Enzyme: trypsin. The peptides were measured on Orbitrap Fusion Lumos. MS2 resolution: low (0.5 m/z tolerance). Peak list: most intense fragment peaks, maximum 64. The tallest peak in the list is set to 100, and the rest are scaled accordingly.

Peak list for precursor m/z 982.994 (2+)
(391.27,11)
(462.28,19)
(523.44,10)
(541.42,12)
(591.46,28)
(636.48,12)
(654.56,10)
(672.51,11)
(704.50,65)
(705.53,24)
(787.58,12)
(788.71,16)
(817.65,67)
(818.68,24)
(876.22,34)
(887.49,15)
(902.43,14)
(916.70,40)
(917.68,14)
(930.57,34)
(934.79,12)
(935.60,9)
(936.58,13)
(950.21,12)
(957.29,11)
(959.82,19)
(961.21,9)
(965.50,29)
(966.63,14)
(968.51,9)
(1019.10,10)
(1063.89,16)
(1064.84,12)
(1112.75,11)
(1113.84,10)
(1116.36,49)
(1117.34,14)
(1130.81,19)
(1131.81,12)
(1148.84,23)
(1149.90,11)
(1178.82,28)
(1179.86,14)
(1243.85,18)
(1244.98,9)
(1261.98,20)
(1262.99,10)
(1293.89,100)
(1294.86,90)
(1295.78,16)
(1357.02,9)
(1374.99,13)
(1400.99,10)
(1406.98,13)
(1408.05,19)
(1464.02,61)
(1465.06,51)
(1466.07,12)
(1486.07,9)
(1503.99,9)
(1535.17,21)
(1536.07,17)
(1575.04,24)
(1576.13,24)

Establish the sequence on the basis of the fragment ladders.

The 2+ precursor at m/z 982.994 corresponds to a neutral mass of 1963.973 Da.

y series, C-terminal residue first, counted from water plus a proton (19.018):
y ion 391.27: +372.25 = tentatively W + W
y ion 462.28: +71.01 = A
y ion 591.46: +129.18 = E
y ion 704.50: +113.04 = L/I
y ion 817.65: +113.15 = L/I
y ion 916.70: +99.05 = V
y ion 1063.89: +147.19 = F
y ion 1178.82: +114.93 = D
y ion 1293.89: +115.07 = D
y ion 1406.98: +113.09 = L/I
y ion 1464.02: +57.04 = G
y ion 1535.17: +71.15 = A
Step from the last y ion to MH+: 429.81 = an unassigned stretch

Beginning at a proton (1.007), read the b ions from the N-terminus:
b ion 672.51: +671.50 = an unassigned stretch
b ion 787.58: +115.07 = D
b ion 902.43: +114.85 = D
b ion 1148.84: +246.41 = perhaps D + M, or F + V, or M(+15.99) + V (order unknown)
b ion 1261.98: +113.14 = L/I
b ion 1374.99: +113.01 = L/I
b ion 1503.99: +129.00 = E
b ion 1575.04: +71.05 = A
Gap between the last b ion and the whole peptide (MH+, less water): 371.93 = tentatively W + W

Combined: [429.81 Da]AGLDDFVLLEA[372.25 Da]. These steps give only the mass of each gap. I and L are not distinguished.

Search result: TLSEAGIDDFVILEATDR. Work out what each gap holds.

TLSE accounts for the 429.81 gap (calc. 430.206).
TDR accounts for the 372.25 gap (calc. 372.176).
Total: 1963.974 Da calculated, 1963.973 Da from the precursor.

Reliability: secure, 99%
Fragment ions: y3+ = 391.27 | y4+ = 462.28 | y5+ = 591.46 | y6+ = 704.50 | y7+ = 817.65 | y8+ = 916.70 | y9+ = 1063.89 | y10+ = 1178.82 | y11+ = 1293.89 | y12+ = 1406.98 | y13+ = 1464.02 | y14+ = 1535.17 | y16++ = 876.22 | b7+ = 672.51 | b8+ = 787.58 | b9+ = 902.43 | b11+ = 1148.84 | b12+ = 1261.98 | b13+ = 1374.99 | b14+ = 1503.99 | b15+ = 1575.04 | b6-H2O+ = 541.42 | b7-H2O+ = 654.56 | b11-H2O+ = 1130.81 | b12-H2O+ = 1243.85 | b13-H2O+ = 1357.02 | b14-H2O+ = 1486.07 | y6+ isotope = 705.53 | y7+ isotope = 818.68 | y8+ isotope = 917.68 | y9+ isotope = 1064.84 | b11-H2O+ isotope = 1131.81 | b11+ isotope = 1149.90 | y10+ isotope = 1179.86 | b12-H2O+ isotope = 1244.98 | b12+ isotope = 1262.99 | y11+ isotope = 1294.86 | y13+ isotope = 1465.06 | y14+ isotope = 1536.07 | b15+ isotope = 1576.13